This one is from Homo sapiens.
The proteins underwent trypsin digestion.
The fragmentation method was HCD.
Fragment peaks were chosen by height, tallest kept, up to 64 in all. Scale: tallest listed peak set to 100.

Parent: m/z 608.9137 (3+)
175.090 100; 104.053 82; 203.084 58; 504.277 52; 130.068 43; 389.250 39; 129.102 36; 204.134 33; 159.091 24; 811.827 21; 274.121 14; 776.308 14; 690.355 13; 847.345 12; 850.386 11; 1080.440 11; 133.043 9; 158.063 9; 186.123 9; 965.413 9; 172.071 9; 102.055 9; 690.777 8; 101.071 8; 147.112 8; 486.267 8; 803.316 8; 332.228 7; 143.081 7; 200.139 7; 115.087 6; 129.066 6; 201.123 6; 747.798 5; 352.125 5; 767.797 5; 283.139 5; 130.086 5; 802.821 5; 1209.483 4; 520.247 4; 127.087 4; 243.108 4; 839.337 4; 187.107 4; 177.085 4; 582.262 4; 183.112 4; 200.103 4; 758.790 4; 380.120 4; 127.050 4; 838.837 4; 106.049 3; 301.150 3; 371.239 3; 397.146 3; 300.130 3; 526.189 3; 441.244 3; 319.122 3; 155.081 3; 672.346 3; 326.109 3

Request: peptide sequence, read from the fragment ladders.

The neutral mass is 1823.719 Da for the 3+ precursor at m/z 608.9137.

y ions: C-terminus first, starting mass water plus a proton (19.018):
y1 147.112: +128.094 = K
y2 204.134: +57.022 = G
y3 332.228: +128.094 = K
y4 389.250: +57.022 = G
y5 504.277: +115.027 = possibly D
y6 690.355: +186.078 = W
y7 850.386: +160.031 = C(+57.02)
y8 965.413: +115.027 = D
y9 1080.440: +115.027 = D
y10 1209.483: +129.043 = E
Last y -> MH+ (whole peptide): 615.24 = a gap of unknown composition

The b-ion series, read from the N-terminus, with a start of 1.007 (one proton):
b2 203.084: +202.077 = tentatively A + M, or D + S, or T + T, order unknown
b3 274.121: +71.037 = A

From b 274.121, y 1209.483 and the neutral mass: 342.13 = a gap of unknown composition

Result: <202.077>A<342.13>EDDC[Carbamidomethyl]W<115.027>GKGK, incomplete where a mass is shown.

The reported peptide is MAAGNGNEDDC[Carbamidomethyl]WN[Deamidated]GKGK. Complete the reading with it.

- MA: calculated 202.078, observed 202.077
- GNGN: calculated 342.129, observed 342.13
- N[Deamidated]: calculated 115.027, observed 115.027
The whole peptide comes to 1823.720 Da, against 1823.719 measured.

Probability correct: 99%
Peak identities: 147.112 [y1], 204.134 [y2], 332.228 [y3], 389.250 [y4], 504.277 [y5], 690.355 [y6], 850.386 [y7], 965.413 [y8], 1080.440 [y9], 1209.483 [y10], 690.777 [y12^2+], 747.798 [y13^2+], 776.308 [y14^2+], 811.827 [y15^2+], 847.345 [y16^2+], 203.084 [b2], 274.121 [b3], 129.102 [y1-18], 130.086 [y1-17], 186.123 [y2-18], 187.107 [y2-17], 371.239 [y4-18], 767.797 [y14-17^2+], 802.821 [y15-18^2+], 803.316 [y15-17^2+], 838.837 [y16-17^2+], 175.090 [a2], 101.071 [int. AG-28], 115.087 [int. AA-28], 129.066 [int. AG], 143.081 [int. AA], 172.071 [int. GN], 200.103 [int. AAG], 243.108 [int. AGN], 300.130 [int. AGNG], 301.150 [int. N[Deamidated]GK], 102.055 [imm E], 104.053 [imm M], 133.043 [imm C(cam)], 159.091 [imm W], 839.337 [y16-17^2+ isotope]